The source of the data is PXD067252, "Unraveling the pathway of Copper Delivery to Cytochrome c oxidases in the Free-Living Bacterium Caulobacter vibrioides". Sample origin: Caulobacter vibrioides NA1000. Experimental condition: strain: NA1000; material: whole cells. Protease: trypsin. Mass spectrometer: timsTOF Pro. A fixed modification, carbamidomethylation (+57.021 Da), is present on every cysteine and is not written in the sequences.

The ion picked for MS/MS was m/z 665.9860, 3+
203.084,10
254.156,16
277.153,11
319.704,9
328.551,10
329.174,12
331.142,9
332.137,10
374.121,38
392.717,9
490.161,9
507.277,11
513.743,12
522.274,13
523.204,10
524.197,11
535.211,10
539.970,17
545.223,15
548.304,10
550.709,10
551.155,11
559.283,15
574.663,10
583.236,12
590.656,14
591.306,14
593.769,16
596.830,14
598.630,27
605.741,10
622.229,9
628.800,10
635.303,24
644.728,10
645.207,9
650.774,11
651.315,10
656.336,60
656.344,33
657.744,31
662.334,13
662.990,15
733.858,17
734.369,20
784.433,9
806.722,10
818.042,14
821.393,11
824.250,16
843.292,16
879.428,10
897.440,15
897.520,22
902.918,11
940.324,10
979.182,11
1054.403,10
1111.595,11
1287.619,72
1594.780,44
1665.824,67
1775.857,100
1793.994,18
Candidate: AMQAGACDFFIKPASPER
Estimated probability: 0.90
Runners-up: none
Modifications: only the fixed ones
Precursor mass error: +1.0 ppm
Explained intensity: 36%
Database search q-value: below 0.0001
From protein: DNA-binding transcriptional regulator NtrC (tacA, A0A0H3CC96)
Location: 93-110
Organism: Caulobacter vibrioides
Measured neutral mass: 1994.936 Da
Order not shown by the fragments: A1-M2, G5-A6, C7-F10, A14-R18
Ions assigned:
y16-H2O	1775.86
y15	1665.82
y6	656.34
y14	1594.78
y16+++	598.63
y8	897.52
y12++	733.86
y16++	897.44
y5	559.28
b17-NH3++	902.92
b2	203.08
b3	331.14
y7++	392.72
y7	784.43